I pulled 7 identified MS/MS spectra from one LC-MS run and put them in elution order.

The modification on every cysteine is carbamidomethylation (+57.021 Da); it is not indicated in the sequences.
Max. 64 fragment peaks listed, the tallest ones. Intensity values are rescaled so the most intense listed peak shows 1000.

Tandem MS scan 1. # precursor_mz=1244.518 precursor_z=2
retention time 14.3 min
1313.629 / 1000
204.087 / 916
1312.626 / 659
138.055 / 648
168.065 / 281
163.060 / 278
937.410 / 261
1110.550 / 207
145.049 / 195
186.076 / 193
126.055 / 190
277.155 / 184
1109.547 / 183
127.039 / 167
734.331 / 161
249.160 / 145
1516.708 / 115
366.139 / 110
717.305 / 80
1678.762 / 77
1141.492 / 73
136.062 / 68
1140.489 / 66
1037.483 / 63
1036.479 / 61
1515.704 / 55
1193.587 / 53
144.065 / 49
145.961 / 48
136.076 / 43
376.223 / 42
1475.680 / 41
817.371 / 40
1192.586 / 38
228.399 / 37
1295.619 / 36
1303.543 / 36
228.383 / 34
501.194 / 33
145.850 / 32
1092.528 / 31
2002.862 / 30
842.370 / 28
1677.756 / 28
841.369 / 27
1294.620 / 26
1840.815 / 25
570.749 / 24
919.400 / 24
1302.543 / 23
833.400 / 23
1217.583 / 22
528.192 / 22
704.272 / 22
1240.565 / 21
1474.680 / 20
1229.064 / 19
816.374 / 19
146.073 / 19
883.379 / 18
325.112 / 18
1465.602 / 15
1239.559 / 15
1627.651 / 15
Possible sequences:
1. YIVPSSN(HexNAc2Hex6)DSK, 90%
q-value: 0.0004 | Protein match: Osteopetrosis-associated transmembrane protein 1 (LOC118281314, A0A9R0ET00)
Labelled peaks: 136.076 Imm-Y | 138.055 ox HexNAc fragment | 144.065 ox HexNAc fragment | 168.065 ox HexNAc-2H2O | 186.076 ox HexNAc-H2O | 204.087 ox HexNAc | 249.160 a2 | 277.155 b2 | 366.139 ox HexHexNAc | 376.223 b3 | 501.194 internal-PSSND | 528.192 ox Hex2HexNAc | 717.305 y7-NH3 | 734.331 y7 | 816.374 y8-NH3 | 833.400 y8 | 1109.547 Y0 | 1110.550 Y0 isotope | 1312.626 Y1 | 1313.629 Y1 isotope | 1515.704 Y2 | 1677.756 Y3

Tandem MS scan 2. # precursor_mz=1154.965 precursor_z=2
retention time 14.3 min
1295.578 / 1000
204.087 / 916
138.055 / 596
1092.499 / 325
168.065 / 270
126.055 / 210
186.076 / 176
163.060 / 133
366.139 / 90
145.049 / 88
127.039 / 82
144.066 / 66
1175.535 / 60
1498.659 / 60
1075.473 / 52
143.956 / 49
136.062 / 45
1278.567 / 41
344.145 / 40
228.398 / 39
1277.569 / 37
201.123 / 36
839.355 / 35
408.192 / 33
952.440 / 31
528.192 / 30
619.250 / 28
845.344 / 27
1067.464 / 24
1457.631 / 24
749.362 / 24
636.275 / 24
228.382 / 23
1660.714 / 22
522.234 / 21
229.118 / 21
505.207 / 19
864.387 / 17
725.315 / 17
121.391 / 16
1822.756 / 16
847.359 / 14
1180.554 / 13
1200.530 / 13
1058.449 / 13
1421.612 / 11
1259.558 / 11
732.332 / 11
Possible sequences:
1. DIDINNCTK + an N-glycan of composition HexNAc2Hex5 (+1216.423 Da) (site open), 90%
Labelled peaks: 138.055 ox HexNAc fragment | 144.066 ox HexNAc fragment | 168.065 ox HexNAc-2H2O | 186.076 ox HexNAc-H2O | 201.123 a2 | 204.087 ox HexNAc | 229.118 b2 | 344.145 b3 | 366.139 ox HexHexNAc | 408.192 y3 | 505.207 y4-NH3 | 522.234 y4 | 528.192 ox Hex2HexNAc | 619.250 y5-NH3 | 636.275 y5 | 732.332 y6-NH3 | 749.362 y6 | 845.344 b7 | 847.359 y7-NH3 | 864.387 y7 | 1092.499 Y0 | 1295.578 Y1 | 1498.659 Y2 | 1660.714 Y3 | 1822.756 Y4

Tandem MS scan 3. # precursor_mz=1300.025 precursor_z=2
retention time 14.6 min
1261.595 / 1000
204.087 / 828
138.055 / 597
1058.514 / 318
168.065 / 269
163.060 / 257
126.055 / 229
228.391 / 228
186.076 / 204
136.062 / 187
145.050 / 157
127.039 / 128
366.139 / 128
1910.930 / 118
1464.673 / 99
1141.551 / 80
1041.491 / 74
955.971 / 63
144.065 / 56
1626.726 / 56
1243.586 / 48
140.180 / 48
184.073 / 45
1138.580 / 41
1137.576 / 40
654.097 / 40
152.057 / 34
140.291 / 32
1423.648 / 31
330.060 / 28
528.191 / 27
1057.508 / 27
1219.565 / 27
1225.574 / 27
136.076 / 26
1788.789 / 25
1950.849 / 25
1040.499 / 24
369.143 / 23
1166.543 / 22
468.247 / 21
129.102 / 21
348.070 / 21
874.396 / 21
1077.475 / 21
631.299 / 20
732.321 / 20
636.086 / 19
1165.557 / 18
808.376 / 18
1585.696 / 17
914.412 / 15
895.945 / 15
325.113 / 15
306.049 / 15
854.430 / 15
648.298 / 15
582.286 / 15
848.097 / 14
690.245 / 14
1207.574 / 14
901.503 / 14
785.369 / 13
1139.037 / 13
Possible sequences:
1. LAYEN(HexNAc2Hex7)GTYK, 90%
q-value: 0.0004
Labelled peaks: 129.102 y1-H2O | 136.076 Imm-Y | 138.055 ox HexNAc fragment | 144.065 ox HexNAc fragment | 168.065 ox HexNAc-2H2O | 186.076 ox HexNAc-H2O | 204.087 ox HexNAc | 366.139 ox HexHexNAc | 468.247 y4 | 528.191 ox Hex2HexNAc | 582.286 y5 | 631.299 Y1 2+ | 648.298 b6 | 732.321 b7-NH3 | 874.396 y7 | 1058.514 Y0 | 1261.595 Y1 | 1464.673 Y2 | 1626.726 Y3 | 1788.789 Y4 | 1950.849 Y5

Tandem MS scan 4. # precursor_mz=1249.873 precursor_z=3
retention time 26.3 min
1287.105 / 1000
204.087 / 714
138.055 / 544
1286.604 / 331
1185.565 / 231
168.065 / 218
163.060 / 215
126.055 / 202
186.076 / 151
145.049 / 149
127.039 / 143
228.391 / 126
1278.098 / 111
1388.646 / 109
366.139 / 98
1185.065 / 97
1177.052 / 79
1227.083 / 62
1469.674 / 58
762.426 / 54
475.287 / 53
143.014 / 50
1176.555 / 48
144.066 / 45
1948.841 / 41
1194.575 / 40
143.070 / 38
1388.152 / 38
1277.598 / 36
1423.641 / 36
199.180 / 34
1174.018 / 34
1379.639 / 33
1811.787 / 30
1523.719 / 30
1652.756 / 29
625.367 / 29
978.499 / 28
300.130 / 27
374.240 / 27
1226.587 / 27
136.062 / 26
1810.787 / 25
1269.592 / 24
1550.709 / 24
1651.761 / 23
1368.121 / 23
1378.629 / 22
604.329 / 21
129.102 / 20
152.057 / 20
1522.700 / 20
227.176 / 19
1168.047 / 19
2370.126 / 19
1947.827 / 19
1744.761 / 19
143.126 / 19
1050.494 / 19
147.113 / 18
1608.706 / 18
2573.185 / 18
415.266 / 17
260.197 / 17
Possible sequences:
1. LINGQVHSETDNDVEN(HexNAc2Hex6)ETNLK, 90%
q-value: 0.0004
Labelled peaks: 129.102 y1-H2O | 138.055 ox HexNAc fragment | 144.066 ox HexNAc fragment | 147.113 y1 | 168.065 ox HexNAc-2H2O | 186.076 ox HexNAc-H2O | 199.180 a2 | 204.087 ox HexNAc | 227.176 b2 | 260.197 y2 | 300.130 internal-NGQ | 366.139 ox HexHexNAc | 374.240 y3 | 475.287 y4 | 604.329 y5 | 625.367 b6 | 762.426 b7 | 978.499 b9 | 1176.555 b11-H2O | 1185.065 Y0 2+ | 1185.565 Y0 2+ isotope | 1194.575 b11 | 1286.604 Y1 2+ | 1388.152 Y2 2+ | 1388.646 Y2 2+ isotope | 1423.641 b13 | 1522.700 b14 | 1651.761 b15 | 1652.756 b15 isotope | 1744.761 y15

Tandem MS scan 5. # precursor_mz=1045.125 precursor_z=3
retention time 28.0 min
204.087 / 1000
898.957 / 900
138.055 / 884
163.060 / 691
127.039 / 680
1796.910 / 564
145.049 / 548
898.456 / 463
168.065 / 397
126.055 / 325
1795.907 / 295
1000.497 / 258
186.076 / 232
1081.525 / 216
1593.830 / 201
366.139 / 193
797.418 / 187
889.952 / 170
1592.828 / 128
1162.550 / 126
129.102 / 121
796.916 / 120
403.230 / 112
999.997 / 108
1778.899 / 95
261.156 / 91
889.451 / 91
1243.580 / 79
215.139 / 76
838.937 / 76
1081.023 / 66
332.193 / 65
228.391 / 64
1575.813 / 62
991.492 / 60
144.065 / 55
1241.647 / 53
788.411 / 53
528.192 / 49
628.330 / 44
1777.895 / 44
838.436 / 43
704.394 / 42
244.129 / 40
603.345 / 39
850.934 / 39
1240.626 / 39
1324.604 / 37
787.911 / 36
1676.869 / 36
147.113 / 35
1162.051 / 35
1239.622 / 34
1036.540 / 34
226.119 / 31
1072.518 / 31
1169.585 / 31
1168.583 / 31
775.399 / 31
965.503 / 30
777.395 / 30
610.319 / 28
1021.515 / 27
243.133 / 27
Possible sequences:
1. EIADKAFN(HexNAc2Hex7)TSIAANK, 90%
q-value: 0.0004
Labelled peaks: 129.102 y1-H2O | 138.055 ox HexNAc fragment | 144.065 ox HexNAc fragment | 147.113 y1 | 168.065 ox HexNAc-2H2O | 186.076 ox HexNAc-H2O | 204.087 ox HexNAc | 215.139 a2 | 243.133 b2 | 244.129 y2-NH3 | 261.156 y2 | 332.193 y3 | 366.139 ox HexHexNAc | 403.230 y4 | 528.192 ox Hex2HexNAc | 603.345 y6 | 610.319 b6-H2O | 628.330 b6 | 704.394 y7 | 775.399 b7 | 796.916 Y0 2+ | 797.418 Y0 2+ isotope | 898.456 Y1 2+ | 898.957 Y1 2+ isotope | 965.503 y9 | 999.997 Y2 2+ | 1036.540 y10 | 1081.023 Y3 2+ | 1162.051 Y4 2+ | 1592.828 Y0 | 1593.830 Y0 isotope | 1795.907 Y1 | 1796.910 Y1 isotope

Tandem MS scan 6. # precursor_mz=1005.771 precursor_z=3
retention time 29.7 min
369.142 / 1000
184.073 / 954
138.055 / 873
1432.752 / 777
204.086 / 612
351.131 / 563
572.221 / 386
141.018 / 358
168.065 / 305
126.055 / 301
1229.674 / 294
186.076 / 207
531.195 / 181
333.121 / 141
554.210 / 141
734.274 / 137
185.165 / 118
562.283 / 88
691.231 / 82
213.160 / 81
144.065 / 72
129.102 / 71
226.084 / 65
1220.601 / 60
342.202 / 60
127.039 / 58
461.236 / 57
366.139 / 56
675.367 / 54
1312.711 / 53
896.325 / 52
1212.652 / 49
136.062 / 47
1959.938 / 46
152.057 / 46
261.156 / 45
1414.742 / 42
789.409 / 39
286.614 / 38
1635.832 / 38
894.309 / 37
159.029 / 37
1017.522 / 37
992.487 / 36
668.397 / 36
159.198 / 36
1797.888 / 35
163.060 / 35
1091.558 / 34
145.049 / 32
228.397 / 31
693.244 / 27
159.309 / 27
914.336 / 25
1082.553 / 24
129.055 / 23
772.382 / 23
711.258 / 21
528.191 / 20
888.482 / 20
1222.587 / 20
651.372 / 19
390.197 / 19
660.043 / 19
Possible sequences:
1. IVEVN(HexNAc4Hex6)LTAENK selected as M+1, 90%
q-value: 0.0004
Labelled peaks: 129.102 y1-H2O | 138.055 ox HexNAc fragment | 144.065 ox HexNAc fragment | 168.065 ox HexNAc-2H2O | 185.165 a2 | 186.076 ox HexNAc-H2O | 204.086 ox HexNAc | 213.160 b2 | 261.156 y2 | 342.202 b3 | 366.139 ox HexHexNAc | 390.197 y3 | 461.236 y4 | 528.191 ox Hex2HexNAc | 562.283 y5 | 651.372 b6-NH3 | 668.397 b6 | 675.367 y6 | 772.382 y7-NH3 | 789.409 y7 | 888.482 y8 | 1017.522 y9 | 1229.674 Y0 | 1432.752 Y1 | 1635.832 Y2 | 1797.888 Y3 | 1959.938 Y4

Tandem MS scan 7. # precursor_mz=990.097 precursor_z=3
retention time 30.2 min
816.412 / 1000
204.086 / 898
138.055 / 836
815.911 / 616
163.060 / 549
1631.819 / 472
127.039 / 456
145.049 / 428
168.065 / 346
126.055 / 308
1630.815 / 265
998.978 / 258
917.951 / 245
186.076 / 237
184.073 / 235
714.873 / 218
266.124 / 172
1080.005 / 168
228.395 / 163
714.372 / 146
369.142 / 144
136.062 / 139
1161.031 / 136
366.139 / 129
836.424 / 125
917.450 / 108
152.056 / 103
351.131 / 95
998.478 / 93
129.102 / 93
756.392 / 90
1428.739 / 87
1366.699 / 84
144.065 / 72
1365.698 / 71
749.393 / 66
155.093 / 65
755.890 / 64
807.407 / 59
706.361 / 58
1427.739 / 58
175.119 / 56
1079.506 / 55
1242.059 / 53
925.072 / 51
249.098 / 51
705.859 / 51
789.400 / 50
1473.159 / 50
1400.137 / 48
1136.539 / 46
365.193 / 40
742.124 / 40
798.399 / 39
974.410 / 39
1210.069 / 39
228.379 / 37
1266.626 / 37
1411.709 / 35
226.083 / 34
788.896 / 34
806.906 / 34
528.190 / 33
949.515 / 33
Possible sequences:
1. HQVN(HexNAc2Hex7)ISGGPLSYR, 90%
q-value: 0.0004
Labelled peaks: 138.055 ox HexNAc fragment | 144.065 ox HexNAc fragment | 168.065 ox HexNAc-2H2O | 175.119 y1 | 186.076 ox HexNAc-H2O | 204.086 ox HexNAc | 249.098 b2-NH3 | 266.124 b2 | 365.193 b3 | 366.139 ox HexHexNAc | 528.190 ox Hex2HexNAc | 714.372 Y0 2+ | 714.873 Y0 2+ isotope | 749.393 y7 | 815.911 Y1 2+ | 816.412 Y1 2+ isotope | 836.424 y8 | 917.450 Y2 2+ | 949.515 y9 | 998.478 Y3 2+ | 1079.506 Y4 2+ | 1427.739 Y0 | 1428.739 Y0 isotope | 1630.815 Y1 | 1631.819 Y1 isotope

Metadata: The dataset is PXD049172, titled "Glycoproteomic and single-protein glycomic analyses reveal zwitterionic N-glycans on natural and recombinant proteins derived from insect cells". The study's record names Spodoptera frugiperda and Trichoplusia ni. Qualitative glycoproteomic survey of the native N-glycoproteome of insect cell lines used for recombinant protein production, looking for non-human glycan features such as phosphorylcholine and glucuronic acid. Whole-cell tryptic digests were enriched for glycopeptides by ion-pairing HILIC, and individual fractions were analysed by LC-MS/MS. These runs are fractions of a single pooled Sf9 sample. Conditions of this sample: strain: Sf9; material: whole cell lysate; medium: IPL-41 medium without additives; time: 4 days; extract: tryptic glycopeptides, IP-HILIC enriched; fraction: IP-HILIC fraction 35. Peptides were produced with trypsin as the protease. Which instrument? Orbitrap Exploris 480.